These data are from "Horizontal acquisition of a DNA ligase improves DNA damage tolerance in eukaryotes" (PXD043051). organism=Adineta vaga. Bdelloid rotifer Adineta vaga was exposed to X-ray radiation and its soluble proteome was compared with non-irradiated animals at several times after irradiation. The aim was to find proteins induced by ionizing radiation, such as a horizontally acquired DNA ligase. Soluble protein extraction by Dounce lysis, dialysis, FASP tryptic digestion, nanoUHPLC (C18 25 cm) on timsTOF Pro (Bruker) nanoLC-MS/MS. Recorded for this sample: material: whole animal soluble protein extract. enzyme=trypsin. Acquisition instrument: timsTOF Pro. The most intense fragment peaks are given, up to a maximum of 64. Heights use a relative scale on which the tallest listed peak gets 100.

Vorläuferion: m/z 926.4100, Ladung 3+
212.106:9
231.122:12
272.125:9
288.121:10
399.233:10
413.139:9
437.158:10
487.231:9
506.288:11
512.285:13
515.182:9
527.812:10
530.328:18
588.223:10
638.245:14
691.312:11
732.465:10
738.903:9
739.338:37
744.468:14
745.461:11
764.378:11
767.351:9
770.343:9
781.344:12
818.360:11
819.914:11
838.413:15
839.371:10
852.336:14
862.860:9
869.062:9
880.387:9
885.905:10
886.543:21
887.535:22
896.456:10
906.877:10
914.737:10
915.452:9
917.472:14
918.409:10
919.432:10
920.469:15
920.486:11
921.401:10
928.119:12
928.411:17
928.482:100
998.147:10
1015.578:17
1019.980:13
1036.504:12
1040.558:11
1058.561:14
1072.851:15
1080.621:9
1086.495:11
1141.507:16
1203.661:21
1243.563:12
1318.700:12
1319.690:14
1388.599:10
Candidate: (ac)-MESDNSHGEVFLFTSESVGEGHPDK
Estimated probability: 0.90
PTMs: acetylation on the N-terminus
Elemental formula: C118H173N31O45S
Error: +5.7 ppm
Bonds covered: 7 of 24
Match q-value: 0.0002
Order not shown by the fragments: M1-S6, H7-E9, V10-F11, F13-T14, S15-S17, G19-K25
What each peak is: y7 at 739.338; y11 at 1141.507; y8 at 838.413; b11^2+ at 638.245; y19^2+ at 1036.504; b12 at 1388.599; b9^2+ at 515.182; b7-H2O^2+ at 413.139